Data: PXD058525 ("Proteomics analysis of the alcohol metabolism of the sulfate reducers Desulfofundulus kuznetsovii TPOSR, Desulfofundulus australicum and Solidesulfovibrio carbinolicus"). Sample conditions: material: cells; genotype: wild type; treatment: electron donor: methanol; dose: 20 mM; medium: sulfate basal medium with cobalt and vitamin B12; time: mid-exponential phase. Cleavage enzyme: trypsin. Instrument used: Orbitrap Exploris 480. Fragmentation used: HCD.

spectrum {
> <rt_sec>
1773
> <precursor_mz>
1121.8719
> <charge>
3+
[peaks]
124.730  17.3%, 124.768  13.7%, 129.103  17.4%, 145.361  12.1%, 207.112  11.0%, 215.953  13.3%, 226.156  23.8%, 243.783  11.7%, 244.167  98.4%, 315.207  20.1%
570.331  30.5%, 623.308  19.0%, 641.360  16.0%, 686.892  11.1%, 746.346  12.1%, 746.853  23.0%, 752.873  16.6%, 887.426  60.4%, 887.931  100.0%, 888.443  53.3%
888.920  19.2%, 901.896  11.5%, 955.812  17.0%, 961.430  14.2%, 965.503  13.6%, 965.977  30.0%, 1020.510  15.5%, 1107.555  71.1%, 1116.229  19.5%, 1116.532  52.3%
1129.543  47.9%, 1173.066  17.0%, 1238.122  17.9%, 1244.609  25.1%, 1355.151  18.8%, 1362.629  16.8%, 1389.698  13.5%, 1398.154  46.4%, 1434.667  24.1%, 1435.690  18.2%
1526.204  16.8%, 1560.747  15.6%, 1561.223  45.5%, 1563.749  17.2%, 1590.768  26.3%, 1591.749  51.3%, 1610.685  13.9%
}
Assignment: AGAAGGDRPGPSIPDDGVPGDLFHSESYAPSAAPK, very likely
Chemical formula: C146H219N41O51; Share of listed intensity explained: 45%; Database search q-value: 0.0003; Precursor neutral mass: 3362.594 Da; Residues whose order the peaks leave open: A1-I13, P14-D16, P19-D21, L22-F23, H24-S25, E26-Y28, P30-A32, P34-K35
Peak identities:
ion	m/z
y17 2+ isotope	887.931
y2	244.167
b13	1107.555
y17 2+	887.426
y6	570.331
b18	1590.768
y12	1244.609
b16	1434.667
y2-H2O	226.156
y3	315.207
y1-H2O	129.103
y14 2+	752.873
y7	641.360
b33 2+	1560.747
y10	1020.510
b17 2+	746.346